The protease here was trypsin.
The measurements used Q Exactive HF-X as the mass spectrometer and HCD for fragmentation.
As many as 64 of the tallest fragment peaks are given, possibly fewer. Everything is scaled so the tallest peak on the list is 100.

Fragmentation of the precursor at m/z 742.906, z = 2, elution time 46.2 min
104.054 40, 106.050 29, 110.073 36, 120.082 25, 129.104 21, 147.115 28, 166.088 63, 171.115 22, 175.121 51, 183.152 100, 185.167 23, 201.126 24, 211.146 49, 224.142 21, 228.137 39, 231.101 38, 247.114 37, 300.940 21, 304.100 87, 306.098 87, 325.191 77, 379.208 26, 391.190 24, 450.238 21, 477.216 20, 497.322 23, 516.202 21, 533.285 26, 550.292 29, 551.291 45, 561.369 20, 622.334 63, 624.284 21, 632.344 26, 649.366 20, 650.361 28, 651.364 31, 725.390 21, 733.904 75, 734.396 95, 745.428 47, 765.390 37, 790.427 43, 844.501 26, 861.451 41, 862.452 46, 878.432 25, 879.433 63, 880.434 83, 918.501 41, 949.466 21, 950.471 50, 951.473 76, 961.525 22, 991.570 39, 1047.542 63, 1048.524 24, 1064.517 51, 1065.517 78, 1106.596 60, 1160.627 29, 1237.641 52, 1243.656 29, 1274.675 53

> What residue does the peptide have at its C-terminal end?
Lysine, written K.

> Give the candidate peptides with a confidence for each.
  PLNLEQNDLSTLK	95%

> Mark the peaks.
y1-18 (129.10), y1 (147.12), a2 (183.15), b2 (211.15), b3 (325.19), b5-17 (550.29), y5 (561.37), prec-18^2 (733.90), prec-17^2 (734.40), y8 (918.50), y9 (1047.54), y10 (1160.63), y11 (1274.68)
Further peaks fit a co-eluting peptide: QLHDFVLVSEAAR (2+, m/z 742.90): y1 (175.12), y6 (632.34), y7 (745.43), y8 (844.50), y9 (991.57), y10 (1106.60), y11 (1243.66)